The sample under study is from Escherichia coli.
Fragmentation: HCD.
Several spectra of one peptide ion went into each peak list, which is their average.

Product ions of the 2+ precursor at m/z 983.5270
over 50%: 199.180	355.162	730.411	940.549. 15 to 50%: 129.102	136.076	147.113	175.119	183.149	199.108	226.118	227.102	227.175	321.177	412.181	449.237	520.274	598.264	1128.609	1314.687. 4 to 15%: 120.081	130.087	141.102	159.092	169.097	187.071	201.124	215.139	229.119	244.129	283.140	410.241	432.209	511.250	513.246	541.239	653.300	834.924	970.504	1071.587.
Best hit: LLAPEQWGMPLPLAQSSK
Probability: 99%
Modifications: none
Peak assignments: 129.102 [y1-H2O], 130.087 [y1-NH3], 141.102 [int AP-CO], 147.113 [y1], 159.092 [immonium W], 169.097 [int AP], 199.108 [int PE-CO], 199.180 [a2], 227.102 [int PE], 227.175 [b2], 321.177 [y3], 355.162 [int PEQ], 410.241 [int PLAQ], 432.209 [y4-NH3], 449.237 [y4], 520.274 [y5], 541.239 [int PEQW], 598.264 [int PEQWG], 730.411 [y7], 834.924 [y15++], 940.549 [y9], 1071.587 [y10], 1128.609 [y11], 1314.687 [y12]